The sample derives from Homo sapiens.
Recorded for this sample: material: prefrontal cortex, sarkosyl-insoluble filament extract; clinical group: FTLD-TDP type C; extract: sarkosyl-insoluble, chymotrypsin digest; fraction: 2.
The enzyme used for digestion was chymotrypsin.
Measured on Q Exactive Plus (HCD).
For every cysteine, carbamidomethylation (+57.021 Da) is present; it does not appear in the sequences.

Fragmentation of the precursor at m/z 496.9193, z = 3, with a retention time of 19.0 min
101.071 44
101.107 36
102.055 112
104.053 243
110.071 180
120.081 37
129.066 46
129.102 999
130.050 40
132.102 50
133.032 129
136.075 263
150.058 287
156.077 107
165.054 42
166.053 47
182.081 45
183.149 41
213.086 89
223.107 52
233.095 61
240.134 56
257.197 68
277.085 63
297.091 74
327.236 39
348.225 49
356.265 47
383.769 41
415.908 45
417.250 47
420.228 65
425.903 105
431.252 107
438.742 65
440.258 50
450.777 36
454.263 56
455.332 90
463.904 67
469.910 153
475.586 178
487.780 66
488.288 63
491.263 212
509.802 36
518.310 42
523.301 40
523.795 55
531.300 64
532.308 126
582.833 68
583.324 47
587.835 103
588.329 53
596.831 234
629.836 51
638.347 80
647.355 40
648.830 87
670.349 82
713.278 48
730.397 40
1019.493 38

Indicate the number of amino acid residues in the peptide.
12 residues.

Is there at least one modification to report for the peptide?
Yes. To report: oxidation on M11.

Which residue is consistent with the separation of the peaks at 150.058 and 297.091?
Gap: 147.033 | Match: methionine (M) with oxidation | Residue mass: 147.035

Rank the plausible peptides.
KKVVKETSYEM(+15.99)M (confidence 98%)

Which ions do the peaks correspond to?
150.058 (y1 +M), 297.091 (y2 +M(+15.99)), 257.197 (b2 +KK), 129.102 (b2 2+), 356.265 (b3 +V), 455.332 (b4 +V), 450.777 (b8 2+), 532.308 (b9 2+ +Y), 596.831 (b10 2+ +E), 670.349 (b11 2+ +M(+15.99)), 233.095 (y2-CH4SO), 713.278 (y6-CH4SO), 348.225 (b6-NH3 2+), 523.301 (b9-H2O 2+), 523.795 (b9-NH3 2+), 101.107 (a1), 475.586 (p-CH4SO 3+), 277.085 (EM(+15.99) internal), 327.236 (KVV internal), 102.055 (Imm-E), 104.053 (Imm-M), 136.075 (Imm-Y)

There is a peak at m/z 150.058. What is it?
m/z 150.058 represents y1, namely the last residue (M), charge 1+.

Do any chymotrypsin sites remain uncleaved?
1 missed: after Y9.

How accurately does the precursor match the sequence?
Calc. m/z 496.9194, error -0.2 ppm.

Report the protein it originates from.
Mitochondrial carrier homolog 1 (MTCH1, Q9NZJ7), residues 192 to 203.